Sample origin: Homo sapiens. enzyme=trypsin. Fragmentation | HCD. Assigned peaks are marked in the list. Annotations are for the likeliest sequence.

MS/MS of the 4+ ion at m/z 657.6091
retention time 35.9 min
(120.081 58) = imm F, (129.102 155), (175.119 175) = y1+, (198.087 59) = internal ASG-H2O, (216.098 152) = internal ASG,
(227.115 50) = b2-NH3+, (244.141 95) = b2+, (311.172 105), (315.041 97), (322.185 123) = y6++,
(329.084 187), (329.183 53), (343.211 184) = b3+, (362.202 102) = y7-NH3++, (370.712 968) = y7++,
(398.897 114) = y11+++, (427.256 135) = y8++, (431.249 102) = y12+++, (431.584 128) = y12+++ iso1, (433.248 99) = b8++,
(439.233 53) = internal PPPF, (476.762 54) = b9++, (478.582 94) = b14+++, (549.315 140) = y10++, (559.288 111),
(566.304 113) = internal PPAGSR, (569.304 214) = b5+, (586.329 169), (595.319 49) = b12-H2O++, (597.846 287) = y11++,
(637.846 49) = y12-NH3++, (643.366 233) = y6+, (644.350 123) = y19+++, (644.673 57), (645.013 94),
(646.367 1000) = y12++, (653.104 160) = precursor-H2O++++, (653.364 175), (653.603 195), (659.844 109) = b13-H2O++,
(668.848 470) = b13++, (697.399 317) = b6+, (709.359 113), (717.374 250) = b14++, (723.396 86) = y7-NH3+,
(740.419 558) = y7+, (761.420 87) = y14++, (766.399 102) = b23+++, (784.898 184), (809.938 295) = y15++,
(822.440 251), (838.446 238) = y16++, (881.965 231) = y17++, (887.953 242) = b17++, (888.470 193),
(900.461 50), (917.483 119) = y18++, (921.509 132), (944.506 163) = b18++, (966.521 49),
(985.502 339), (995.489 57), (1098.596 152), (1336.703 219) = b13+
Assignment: SRVPEKPASGPTEPPPFLPPAGSRR
Confidence: very high, 99%
Could also be: none in contention
Mods: none; Formula: C117H187N35O34; Calculated monoisotopic mass: 2626.3980 Da; Bond coverage: 17 of 24; Measured neutral mass: 2626.407 Da; Order not fixed by the main ion series: S1-R2, P4-E5, T12-E13, P16-F17, P20-S23